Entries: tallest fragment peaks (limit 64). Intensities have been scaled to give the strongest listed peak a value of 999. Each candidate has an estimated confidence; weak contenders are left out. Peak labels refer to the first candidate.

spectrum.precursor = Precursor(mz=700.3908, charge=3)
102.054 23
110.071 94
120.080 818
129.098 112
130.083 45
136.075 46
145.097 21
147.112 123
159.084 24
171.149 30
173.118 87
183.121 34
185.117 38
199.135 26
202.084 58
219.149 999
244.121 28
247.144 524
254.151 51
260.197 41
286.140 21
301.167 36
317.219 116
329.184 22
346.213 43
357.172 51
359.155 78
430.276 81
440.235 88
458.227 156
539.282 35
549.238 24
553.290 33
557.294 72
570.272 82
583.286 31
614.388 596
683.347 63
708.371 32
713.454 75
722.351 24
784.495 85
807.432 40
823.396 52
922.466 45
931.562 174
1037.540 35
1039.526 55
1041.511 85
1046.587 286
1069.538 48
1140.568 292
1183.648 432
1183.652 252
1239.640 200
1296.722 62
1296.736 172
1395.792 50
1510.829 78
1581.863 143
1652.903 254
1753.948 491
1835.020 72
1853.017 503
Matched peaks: y1 (147.112), y2 (260.197), y3 (317.219), y6 (614.388), y7 (713.454), y8 (784.495), y9 (931.562), y10 (1046.587), y11 (1183.648), y12 (1296.736), y13 (1395.792), y14 (1510.829), y15 (1581.863), y16 (1652.903), y17 (1753.948), y18 (1853.017), b2 (247.144), b3 (346.213), y18-H2O (1835.020), a2 (219.149), internal ADV (286.140), internal TAAD (359.155), imm. H (110.071), imm. F (120.080)
Assignment: FVVTAADVIHDFAVPSLGIK
Conf.: 0.99
Calculated monoisotopic mass: 2098.1463 Da
Precursor error: +2.0 ppm
Explained intensity: 71%
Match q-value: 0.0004
Observed mass: 2098.151 Da

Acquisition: Digestion: trypsin.